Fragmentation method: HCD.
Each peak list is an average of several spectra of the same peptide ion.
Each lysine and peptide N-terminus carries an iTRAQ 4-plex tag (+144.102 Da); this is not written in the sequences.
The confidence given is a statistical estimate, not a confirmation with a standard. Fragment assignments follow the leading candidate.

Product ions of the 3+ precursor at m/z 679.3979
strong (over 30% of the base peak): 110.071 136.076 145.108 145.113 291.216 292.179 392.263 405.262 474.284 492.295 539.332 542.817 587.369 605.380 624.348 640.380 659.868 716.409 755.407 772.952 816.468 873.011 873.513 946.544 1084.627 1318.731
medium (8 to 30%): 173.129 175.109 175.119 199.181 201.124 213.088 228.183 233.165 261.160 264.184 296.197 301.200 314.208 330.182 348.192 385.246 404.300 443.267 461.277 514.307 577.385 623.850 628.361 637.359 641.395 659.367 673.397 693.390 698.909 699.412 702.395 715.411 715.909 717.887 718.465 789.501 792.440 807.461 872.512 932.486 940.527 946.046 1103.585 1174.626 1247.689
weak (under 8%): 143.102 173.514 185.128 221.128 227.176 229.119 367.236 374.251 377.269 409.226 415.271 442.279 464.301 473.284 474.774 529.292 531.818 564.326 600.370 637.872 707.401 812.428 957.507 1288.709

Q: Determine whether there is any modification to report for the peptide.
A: No reportable modification.

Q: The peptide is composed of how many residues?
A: Peptide length = 14 residues.

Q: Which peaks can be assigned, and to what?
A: Y immonium (136.08); tag ion (145.11); int. LS-CO (173.13); int. IA (185.13); int. LI-CO (199.18); int. LS (201.12); int. LI (227.18); a1 (264.18); y1 (291.22); b1 (292.18); int. LSL-H2O (296.20); int. LSL (314.21); int. IAY (348.19); y2-H2O (374.25); a2 (377.27); int. SLIA (385.25); y2 (392.26); b2 (405.26); int. LIAY (461.28); a3 (464.30); b3-H2O (474.28); b3 (492.30); y6++ (514.31); y3 (539.33); y7++ (542.82); int. AYGK (564.33); a4 (577.39); b4-H2O (587.37); b4 (605.38); y8++ (624.35); y4 (640.38); b9++ (641.40); y9++ (659.87); precursor-H2O+++ (673.40); b10++ (698.91); b10++ isotope (699.41); y10-H2O++ (707.40); y10++ (716.41); b5 (718.47); y5 (755.41); y11++ (772.95); b6 (789.50); y12-H2O++ (807.46); y12++ (816.47); y13++ (873.01); y13++ isotope (873.51); y7 (1084.63); y8 (1247.69); y9 (1318.73)

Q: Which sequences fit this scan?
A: FLSLIAYGKDTFTK - 99%